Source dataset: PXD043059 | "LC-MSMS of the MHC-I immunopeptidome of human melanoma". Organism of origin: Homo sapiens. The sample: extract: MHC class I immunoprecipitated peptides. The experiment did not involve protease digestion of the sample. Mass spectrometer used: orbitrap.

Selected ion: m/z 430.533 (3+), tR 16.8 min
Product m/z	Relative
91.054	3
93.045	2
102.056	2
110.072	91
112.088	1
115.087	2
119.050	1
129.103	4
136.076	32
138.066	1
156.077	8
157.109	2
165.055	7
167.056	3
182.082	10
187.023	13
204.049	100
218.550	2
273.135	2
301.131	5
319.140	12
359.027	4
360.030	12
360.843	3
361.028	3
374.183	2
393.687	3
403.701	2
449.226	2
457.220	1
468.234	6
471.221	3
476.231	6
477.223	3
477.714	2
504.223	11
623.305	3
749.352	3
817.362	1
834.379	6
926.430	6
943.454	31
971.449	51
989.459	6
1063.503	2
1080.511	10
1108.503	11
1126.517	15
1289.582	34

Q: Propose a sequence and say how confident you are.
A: RSMESRSHHY
Assignment confidence: almost certain, 99%

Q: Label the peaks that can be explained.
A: 110.072 = imm. H, 971.449 = b8, 1289.582 = parent, 136.076 = imm. Y, 943.454 = a8, 319.140 = y2, 504.223 = b4, 1108.503 = b9, 1080.511 = a9, 182.082 = y1, 834.379 = b7, 476.231 = a4, 468.234 = SRSH internal, 301.131 = y2-H2O, 393.687 = y6²⁺, 477.223 = b8-H2O²⁺, 374.183 = b6²⁺, 477.714 = b8-NH3²⁺, 102.056 = imm. E, 112.088 = imm. R-NH3, 817.362 = b7-NH3

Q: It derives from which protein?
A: Intermembrane lipid transfer protein VPS13D (VPS13D, Q5THJ4), residues 228 to 237.

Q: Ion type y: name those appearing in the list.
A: y1, y2 and y6.